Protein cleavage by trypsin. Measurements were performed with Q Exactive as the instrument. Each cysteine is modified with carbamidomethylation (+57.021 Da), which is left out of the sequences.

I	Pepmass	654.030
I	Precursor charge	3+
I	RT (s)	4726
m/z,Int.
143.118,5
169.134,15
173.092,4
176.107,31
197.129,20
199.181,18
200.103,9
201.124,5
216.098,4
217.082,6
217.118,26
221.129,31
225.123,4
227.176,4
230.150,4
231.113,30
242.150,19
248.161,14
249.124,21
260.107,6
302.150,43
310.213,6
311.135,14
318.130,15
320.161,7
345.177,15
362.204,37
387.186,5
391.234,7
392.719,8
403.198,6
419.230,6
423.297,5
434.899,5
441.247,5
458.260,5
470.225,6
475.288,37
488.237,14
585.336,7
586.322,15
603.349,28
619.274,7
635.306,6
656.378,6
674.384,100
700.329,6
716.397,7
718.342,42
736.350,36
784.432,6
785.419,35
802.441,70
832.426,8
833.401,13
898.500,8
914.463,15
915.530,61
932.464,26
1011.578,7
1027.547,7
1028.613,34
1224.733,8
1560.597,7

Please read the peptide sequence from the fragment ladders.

The precursor is at m/z 654.030, its charge is 3+, and its neutral mass is 1959.068 Da.

Reading the y ions from the C-terminus, with water plus a proton (19.018) as the start:
y2 248.161: +229.143 = tentatively K + T, order unknown
y3 362.204: +114.043 = N
y4 475.288: +113.084 = L/I
y5 603.349: +128.061 = Q
y6 674.384: +71.035 = A
y7 802.441: +128.057 = Q
y8 915.530: +113.089 = L/I
y9 1028.613: +113.083 = L/I
y11 1224.733: +196.120 = tentatively P + V, order unknown
Delta (MH+ - last y): 735.34 = residues not identified by this step

For the b series, read from the N-terminus and start from a proton (1.007):
b2 249.124: +248.117 = tentatively F + T, order unknown
b3 320.161: +71.037 = A
b4 419.230: +99.069 = V
b6 635.306: +216.076 = tentatively D + T, or E + S, order unknown
b7 736.350: +101.044 = T
b8 833.401: +97.051 = P
b9 932.464: +99.063 = V

These singly charged ions give only part of the sequence: <gap 248.117>AV<gap 216.076>TPVLLQAQLN<gap 229.143>. Any L could be I.

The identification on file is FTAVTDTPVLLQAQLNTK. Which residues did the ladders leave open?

FT weighs 248.116, for the gap of 248.117.
TD weighs 216.075, for the gap of 216.076.
TK weighs 229.143, for the gap of 229.143.
The peptide's calculated mass is 1959.068 Da.

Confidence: confident, 99%
Explained peaks:
mz,ion
169.134,int PV-CO
173.092,y3-NH3(2+)
197.129,int PV
199.181,int LL-CO
200.103,int QA
201.124,int VT
216.098,int NT
217.082,int TD
221.129,a2
227.176,int LL
230.150,y2-H2O
231.113,b2-H2O
242.150,int LQ
248.161,y2
249.124,b2
302.150,b3-H2O
310.213,int PVL
318.130,int TDT
320.161,b3
345.177,y3-NH3
362.204,y3
387.186,int AVTD
391.234,a4
392.719,y7-H2O(2+)
419.230,b4
423.297,int PVLL
441.247,int LQAQ
475.288,y4
585.336,y5-H2O
586.322,y5-NH3
603.349,y5
635.306,b6
656.378,y6-H2O
674.384,y6
718.342,b7-H2O
736.350,b7
784.432,y7-H2O
785.419,y7-NH3
802.441,y7
833.401,b8
898.500,y8-NH3
914.463,b9-H2O
915.530,y8
932.464,b9
1011.578,y9-NH3
1027.547,b10-H2O
1028.613,y9
1224.733,y11